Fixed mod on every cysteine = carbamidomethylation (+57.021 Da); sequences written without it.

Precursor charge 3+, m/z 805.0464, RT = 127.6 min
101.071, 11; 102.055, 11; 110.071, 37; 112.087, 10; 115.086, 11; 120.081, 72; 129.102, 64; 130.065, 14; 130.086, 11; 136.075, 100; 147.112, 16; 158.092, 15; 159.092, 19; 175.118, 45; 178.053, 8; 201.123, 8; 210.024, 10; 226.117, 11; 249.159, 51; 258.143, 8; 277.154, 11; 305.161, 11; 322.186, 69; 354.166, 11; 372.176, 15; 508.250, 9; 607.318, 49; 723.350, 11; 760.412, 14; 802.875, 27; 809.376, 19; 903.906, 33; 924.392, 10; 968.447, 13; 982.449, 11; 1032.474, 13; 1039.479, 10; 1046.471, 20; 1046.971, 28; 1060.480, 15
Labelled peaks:
175.118: y1+
322.186: y2+
226.117: y3++
508.250: y4+
607.318: y5+
809.376: y7+
277.154: b2+
968.447: b7+
802.875: b12++
903.906: b14++
1046.471: b17++
158.092: y1-NH3+
305.161: y2-NH3+
1060.480: y17-NH3++
249.159: a2+
102.055: immonium E
112.087: immonium R-NH3
120.081: immonium F
136.075: immonium Y
1046.971: b17++ 13C
Candidate: YIYNREEFARFDSDVGEFR
Chance of being right: 99%
Cleavages seen: 8 of 18
Taxon: Homo sapiens
Precursor neutral mass: 2412.117 Da
Residues the ladder does not order: Y1-I2, Y3-E7, F8-D12, S13-D14

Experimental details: The sample is from Homo sapiens. Sample conditions: material: peripheral blood mononuclear cells; treatment: inflammatory stimulation plus dexamethasone; extract: cytoplasmic proteins. Digestion: trypsin. Fragmentation technique: HCD.